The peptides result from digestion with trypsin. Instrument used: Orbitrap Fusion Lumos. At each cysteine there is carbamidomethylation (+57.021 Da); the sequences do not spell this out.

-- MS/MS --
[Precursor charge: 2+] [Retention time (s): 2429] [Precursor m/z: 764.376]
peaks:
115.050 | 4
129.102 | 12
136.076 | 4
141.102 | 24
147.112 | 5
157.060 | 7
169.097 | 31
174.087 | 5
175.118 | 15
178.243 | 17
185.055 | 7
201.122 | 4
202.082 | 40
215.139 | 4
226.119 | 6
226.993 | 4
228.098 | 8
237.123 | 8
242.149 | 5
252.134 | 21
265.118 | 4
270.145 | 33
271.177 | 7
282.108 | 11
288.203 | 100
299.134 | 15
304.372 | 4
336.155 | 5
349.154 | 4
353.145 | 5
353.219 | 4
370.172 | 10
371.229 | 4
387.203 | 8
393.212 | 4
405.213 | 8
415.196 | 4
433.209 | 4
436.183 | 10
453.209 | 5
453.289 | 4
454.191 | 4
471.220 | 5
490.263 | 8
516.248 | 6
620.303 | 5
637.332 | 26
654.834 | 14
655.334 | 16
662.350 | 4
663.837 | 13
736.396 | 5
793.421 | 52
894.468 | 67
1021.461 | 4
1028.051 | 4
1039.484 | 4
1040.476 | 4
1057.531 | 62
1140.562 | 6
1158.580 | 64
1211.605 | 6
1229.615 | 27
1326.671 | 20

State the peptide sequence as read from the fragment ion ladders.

The neutral mass is 1526.737 Da for the 2+ precursor at m/z 764.376.

y series, C-terminal residue first, counted from water plus a proton (19.018):
y1 175.118: +156.100 = R
y2 288.203: +113.085 = L/I
y4 490.263: +202.060 = a gap, perhaps A + M, or D + S
y5 637.332: +147.069 = F
y6 736.396: +99.064 = V
y7 793.421: +57.025 = G
y8 894.468: +101.047 = T
y9 1057.531: +163.063 = Y
y10 1158.580: +101.049 = T
y11 1229.615: +71.035 = A
y12 1326.671: +97.056 = P
Interval from the last y ion to the full peptide (MH+): 201.07 = a gap, perhaps N + S

Starting from a proton (1.007), the b series reads from the N-terminus:
b2 202.082: +201.075 = a gap, perhaps N + S
b3 299.134: +97.052 = P
b4 370.172: +71.038 = A
b5 471.220: +101.048 = T

That gives {201.075}PATYTGVF{202.060}LR; these steps do not settle the rest. I and L are not distinguished.

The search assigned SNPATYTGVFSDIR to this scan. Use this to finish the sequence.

201.075 = SN (calculated 201.075)
202.060 = SD (calculated 202.059)
Calculated mass 1526.737 Da; observed 1526.737 Da.

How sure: 99%
Fragment ions: y2 (288.20) | y8 (894.47) | y10 (1158.58) | y9 (1057.53) | y7 (793.42) | b2 (202.08) | int(PAT) (270.15) | int(PA) (169.10) | y11 (1229.62) | y5 (637.33) | int(PA-CO) (141.10) | int(PAT-H2O) (252.13) | y12 (1326.67) | y12-H2O^2+i (655.33) | y1 (175.12) | b3 (299.13) | y12-H2O^2 (654.83) | y12^2 (663.84) | b3-NH3 (282.11) | b4 (370.17) | y4 (490.26) | int(TGVF) (405.21) | int(TY-CO) (237.12) | b2-NH3 (185.06) | y2-NH3 (271.18) | y11-H2O (1211.61) | y10-H2O (1140.56) | a2 (174.09) | b5 (471.22) | y6 (736.40) | y5-NH3 (620.30) | b4-NH3 (353.15) | int(ATY) (336.16) | b5-H2O (453.21) | int(TY) (265.12) | b5-NH3 (454.19) | int(PATY) (433.21) | imm(Y) (136.08) | b10-NH3 (1021.46)